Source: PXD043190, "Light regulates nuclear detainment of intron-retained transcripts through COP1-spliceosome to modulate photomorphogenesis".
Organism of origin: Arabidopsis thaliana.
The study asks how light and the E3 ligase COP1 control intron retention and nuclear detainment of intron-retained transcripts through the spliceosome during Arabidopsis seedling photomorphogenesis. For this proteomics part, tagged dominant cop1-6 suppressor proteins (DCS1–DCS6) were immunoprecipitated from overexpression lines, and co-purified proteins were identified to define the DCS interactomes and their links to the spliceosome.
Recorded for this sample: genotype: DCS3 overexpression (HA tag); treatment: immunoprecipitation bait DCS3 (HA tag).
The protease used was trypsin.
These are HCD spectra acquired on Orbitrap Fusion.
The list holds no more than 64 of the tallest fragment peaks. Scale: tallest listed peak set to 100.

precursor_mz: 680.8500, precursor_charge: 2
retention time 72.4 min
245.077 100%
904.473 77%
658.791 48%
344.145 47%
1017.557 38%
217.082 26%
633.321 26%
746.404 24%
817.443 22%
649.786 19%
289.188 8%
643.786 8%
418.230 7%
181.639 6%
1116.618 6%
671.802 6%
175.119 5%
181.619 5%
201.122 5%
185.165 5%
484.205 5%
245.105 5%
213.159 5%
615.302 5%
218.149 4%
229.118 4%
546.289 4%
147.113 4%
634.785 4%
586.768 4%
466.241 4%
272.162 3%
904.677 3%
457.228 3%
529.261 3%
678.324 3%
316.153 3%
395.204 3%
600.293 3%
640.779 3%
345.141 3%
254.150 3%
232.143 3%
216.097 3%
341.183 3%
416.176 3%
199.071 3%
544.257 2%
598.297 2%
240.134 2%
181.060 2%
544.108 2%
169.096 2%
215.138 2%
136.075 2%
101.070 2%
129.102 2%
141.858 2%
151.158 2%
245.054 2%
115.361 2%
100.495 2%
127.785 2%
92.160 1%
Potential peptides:
* DEVLSALSQEAAK [99%]
Precursor mass error: -2.0 ppm
Intensity explained: 72%
Cleavages seen: 11 of 12
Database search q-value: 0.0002
Measured neutral mass: 1359.685 Da
Residues the ladder does not order: D1-E2
Fragment matches:
245.077 100% b2
904.473 77% y9
658.791 48% unknown
344.145 47% b3
1017.557 38% y10
217.082 26% a2
633.321 26% y6
746.404 24% y7
817.443 22% y8
649.786 19% unknown
289.188 8% y3
643.786 8% unknown
418.230 7% y4
181.639 6% unknown
1116.618 6% y11
671.802 6% unknown
175.119 5% unknown
181.619 5% unknown
201.122 5% y2-NH3
185.165 5% internal VL-CO
484.205 5% unknown
245.105 5% unknown
213.159 5% internal VL
615.302 5% b6
218.149 4% y2
229.118 4% internal EV
546.289 4% y5
147.113 4% y1
634.785 4% unknown
586.768 4% unknown
466.241 4% unknown
272.162 3% y3-NH3
904.677 3% unknown
457.228 3% b4
529.261 3% y5-NH3
678.324 3% unknown
316.153 3% a3
395.204 3% unknown
600.293 3% unknown
640.779 3% unknown
345.141 3% internal SQE
254.150 3% unknown
232.143 3% unknown
216.097 3% internal SQ
341.183 3% unknown
416.176 3% internal SQEA
199.071 3% unknown
544.257 2% b5
598.297 2% unknown
240.134 2% unknown
181.060 2% unknown
544.108 2% unknown
169.096 2% unknown
215.138 2% unknown
136.075 2% unknown
101.070 2% immonium Q
129.102 2% y1-H2O
141.858 2% unknown
151.158 2% unknown
245.054 2% unknown
115.361 2% unknown
100.495 2% unknown
127.785 2% unknown
92.160 1% unknown